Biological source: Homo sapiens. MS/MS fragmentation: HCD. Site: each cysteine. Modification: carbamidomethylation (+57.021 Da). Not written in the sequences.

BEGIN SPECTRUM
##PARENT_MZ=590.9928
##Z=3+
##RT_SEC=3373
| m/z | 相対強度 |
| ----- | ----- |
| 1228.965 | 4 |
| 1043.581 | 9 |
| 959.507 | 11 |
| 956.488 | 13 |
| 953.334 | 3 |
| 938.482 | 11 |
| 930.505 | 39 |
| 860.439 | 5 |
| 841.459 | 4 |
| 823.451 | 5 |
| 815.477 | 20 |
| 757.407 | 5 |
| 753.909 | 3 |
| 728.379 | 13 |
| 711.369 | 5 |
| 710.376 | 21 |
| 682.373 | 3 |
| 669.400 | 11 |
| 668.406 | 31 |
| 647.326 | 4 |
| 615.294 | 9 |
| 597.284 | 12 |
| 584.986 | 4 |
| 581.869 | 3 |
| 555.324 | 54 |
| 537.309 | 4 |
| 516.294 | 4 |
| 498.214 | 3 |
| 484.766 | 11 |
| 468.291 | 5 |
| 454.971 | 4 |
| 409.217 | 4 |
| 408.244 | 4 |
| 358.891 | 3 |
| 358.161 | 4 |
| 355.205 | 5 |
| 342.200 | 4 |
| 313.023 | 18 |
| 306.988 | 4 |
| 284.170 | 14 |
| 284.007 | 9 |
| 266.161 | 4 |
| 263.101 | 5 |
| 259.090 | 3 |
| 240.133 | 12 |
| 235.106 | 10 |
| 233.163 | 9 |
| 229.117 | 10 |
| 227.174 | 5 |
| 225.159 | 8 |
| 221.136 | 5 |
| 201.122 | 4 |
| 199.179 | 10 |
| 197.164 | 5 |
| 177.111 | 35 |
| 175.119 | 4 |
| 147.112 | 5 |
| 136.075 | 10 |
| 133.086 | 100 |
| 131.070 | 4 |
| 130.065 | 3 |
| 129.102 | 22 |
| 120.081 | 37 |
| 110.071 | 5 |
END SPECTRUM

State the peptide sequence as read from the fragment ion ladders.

The precursor at m/z 590.9928 with charge 3+ has a neutral mass of 1769.957 Da.

The y series is read from the C-terminus and starts from water plus a proton (19.018):
y1 147.112: +128.094 = K
y2 284.170: +137.058 = H
y3 355.205: +71.035 = A
y4 468.291: +113.086 = L/I
y5 555.324: +87.033 = S
y6 668.406: +113.082 = L/I
y7 815.477: +147.071 = F
y8 930.505: +115.028 = D
y9 1043.581: +113.076 = L/I
Delta (MH+ - last y): 727.38 = a stretch of undetermined residues

b ions, from the N-terminus, starting at a proton (1.007):
b(n) 615.294: +614.287 = a stretch of undetermined residues
b(n) 728.379: +113.085 = L/I
b(n) 841.459: +113.080 = L/I
b(n) 956.488: +115.029 = D

Combined: <614.287>LLDFLSLAHK. These steps give only the mass of each gap. Any L could be I.

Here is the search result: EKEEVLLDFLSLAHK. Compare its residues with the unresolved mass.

614.287: EKEEV, 614.291 by calculation
Its calculated mass is 1769.956 Da, and the precursor gives 1769.957.

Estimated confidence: 99%
Ion assignments: 555.324 y5 | 930.505 y8 | 120.081 imm. F | 668.406 y6 | 129.102 y1-H2O | 710.376 b6-H2O | 815.477 y7 | 284.170 y2 | 728.379 b6 | 956.488 b8 | 240.133 b2-H2O | 597.284 b5-H2O | 938.482 b8-H2O | 199.179 internal LL-CO | 235.106 internal DF-CO | 229.117 internal EV | 1043.581 y9 | 615.294 b5 | 110.071 imm. H | 468.291 y4 | 263.101 internal DF | 823.451 b7-H2O | 757.407 y13++ | 355.205 y3 | 227.174 internal LL | 147.112 y1 | 408.244 y7++ | 266.161 y2-H2O | 584.986 prec-H2O+++ | 537.309 y5-H2O | 841.459 b7 | 358.161 internal EEV | 342.200 internal EVL | 409.217 internal SLAH | 201.122 internal LS | 498.214 b4-H2O | 259.090 internal EE